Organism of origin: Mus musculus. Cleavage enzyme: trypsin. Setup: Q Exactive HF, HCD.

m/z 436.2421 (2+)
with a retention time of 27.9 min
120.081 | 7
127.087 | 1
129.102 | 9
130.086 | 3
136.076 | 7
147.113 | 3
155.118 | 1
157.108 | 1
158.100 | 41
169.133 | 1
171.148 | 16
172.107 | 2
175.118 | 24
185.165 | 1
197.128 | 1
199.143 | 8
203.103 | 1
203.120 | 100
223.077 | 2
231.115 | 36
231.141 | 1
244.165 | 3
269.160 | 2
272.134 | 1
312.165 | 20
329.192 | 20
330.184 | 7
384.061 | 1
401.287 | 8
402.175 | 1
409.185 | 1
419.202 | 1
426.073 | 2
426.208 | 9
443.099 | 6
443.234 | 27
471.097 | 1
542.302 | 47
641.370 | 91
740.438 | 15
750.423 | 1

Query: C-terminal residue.
Residue: arginine (R).

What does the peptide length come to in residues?
8 residues.

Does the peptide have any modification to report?
No, nothing to report.

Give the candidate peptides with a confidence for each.
MVVVNPGR, 99%

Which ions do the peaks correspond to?
157.108 is y1-H2O, 171.148 is int(VV-CO), 175.118 is y1, 199.143 is int(VV), 203.120 is a2, 231.115 is b2, 312.165 is y3-NH3, 329.192 is y3, 330.184 is b3, 426.208 is y4-NH3, 443.234 is y4, 542.302 is y5, 641.370 is y6, 740.438 is y7

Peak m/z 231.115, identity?
For m/z 231.115, the assignment is b2: the first 2 residues (MV), charge 1+.

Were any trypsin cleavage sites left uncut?
Zero missed sites.